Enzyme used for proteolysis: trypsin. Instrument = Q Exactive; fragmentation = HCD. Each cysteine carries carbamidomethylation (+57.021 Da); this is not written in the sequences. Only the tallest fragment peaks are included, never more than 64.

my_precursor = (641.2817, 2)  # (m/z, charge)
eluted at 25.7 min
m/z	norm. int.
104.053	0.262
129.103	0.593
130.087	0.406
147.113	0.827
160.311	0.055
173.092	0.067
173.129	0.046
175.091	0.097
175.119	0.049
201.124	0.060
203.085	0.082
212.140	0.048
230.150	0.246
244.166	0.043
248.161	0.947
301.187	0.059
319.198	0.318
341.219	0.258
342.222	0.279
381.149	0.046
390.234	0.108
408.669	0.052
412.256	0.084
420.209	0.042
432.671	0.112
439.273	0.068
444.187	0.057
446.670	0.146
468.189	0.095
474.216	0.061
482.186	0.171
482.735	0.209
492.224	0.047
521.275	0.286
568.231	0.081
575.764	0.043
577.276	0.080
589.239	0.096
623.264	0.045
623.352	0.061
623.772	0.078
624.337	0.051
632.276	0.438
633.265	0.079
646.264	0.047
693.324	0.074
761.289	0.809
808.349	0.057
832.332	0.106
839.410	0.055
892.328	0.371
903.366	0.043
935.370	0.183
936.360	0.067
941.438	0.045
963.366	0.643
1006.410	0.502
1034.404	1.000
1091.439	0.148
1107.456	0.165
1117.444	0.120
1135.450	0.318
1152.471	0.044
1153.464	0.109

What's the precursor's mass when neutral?
That works out to 1280.549 Da: (m/z − 1.00728) × 2.

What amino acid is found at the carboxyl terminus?
It is lysine (K).

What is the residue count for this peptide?
Length: 12 residues.

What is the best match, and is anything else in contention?
MADRDGDMAATK (high, 99%)

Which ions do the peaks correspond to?
147.113,y1
248.161,y2
319.198,y3
390.234,y4
521.275,y5
693.324,y7
808.349,y8
482.735,y9++
575.764,y11++
203.085,b2
474.216,b4
589.239,b5
646.264,b6
761.289,b7
381.149,b7++
892.328,b8
446.670,b8++
963.366,b9
482.186,b9++
1034.404,b10
1135.450,b11
568.231,b11++
129.103,y1-H2O
130.087,y1-NH3
230.150,y2-H2O
301.187,y3-H2O
1117.444,b11-H2O
175.091,a2
935.370,a9
1006.410,a10
1107.456,a11
632.276,precursor-H2O++
173.092,internal-AT
444.187,internal-DRDG
104.053,Imm-M